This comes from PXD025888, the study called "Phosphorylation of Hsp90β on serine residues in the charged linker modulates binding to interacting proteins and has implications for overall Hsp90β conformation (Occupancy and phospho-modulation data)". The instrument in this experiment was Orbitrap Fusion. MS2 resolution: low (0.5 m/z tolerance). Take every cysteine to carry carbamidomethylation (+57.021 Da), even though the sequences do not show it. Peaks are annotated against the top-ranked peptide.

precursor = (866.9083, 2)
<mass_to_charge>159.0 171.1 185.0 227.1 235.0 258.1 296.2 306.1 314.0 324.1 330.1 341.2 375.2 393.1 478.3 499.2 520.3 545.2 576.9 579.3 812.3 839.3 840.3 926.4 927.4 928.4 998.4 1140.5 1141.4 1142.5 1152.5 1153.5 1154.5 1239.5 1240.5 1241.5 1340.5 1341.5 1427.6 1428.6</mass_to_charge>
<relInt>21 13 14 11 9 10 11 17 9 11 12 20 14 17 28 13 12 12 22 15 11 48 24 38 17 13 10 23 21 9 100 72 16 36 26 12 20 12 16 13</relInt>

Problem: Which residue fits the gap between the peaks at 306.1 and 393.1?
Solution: Spacing 87.0 -> serine (S), residue mass 87.0.

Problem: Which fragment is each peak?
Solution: 341.2 (y2), 478.3 (y3), 579.3 (y4), 839.3 (y6), 926.4 (y7), 1152.5 (y9), 576.9 (y9++), 1239.5 (y10), 1340.5 (y11), 1427.6 (y12), 306.1 (b3), 393.1 (b4), 1154.5 (b11), 324.1 (y2-NH3), 375.2 (b4-H2O), 840.3 (y6 isotope), 927.4 (y7 isotope), 1153.5 (y9 isotope), 1240.5 (y10 isotope), 1341.5 (y11 isotope), 1428.6 (y12 isotope)

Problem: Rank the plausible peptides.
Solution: TGFSTSPESPYTHWK(+8.01)
P(correct): 99%

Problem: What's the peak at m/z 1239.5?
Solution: m/z 1239.5 = y10; the last 10 residues (SPESPYTHWK), charge 1+.

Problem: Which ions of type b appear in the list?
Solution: b3, b4 and b11.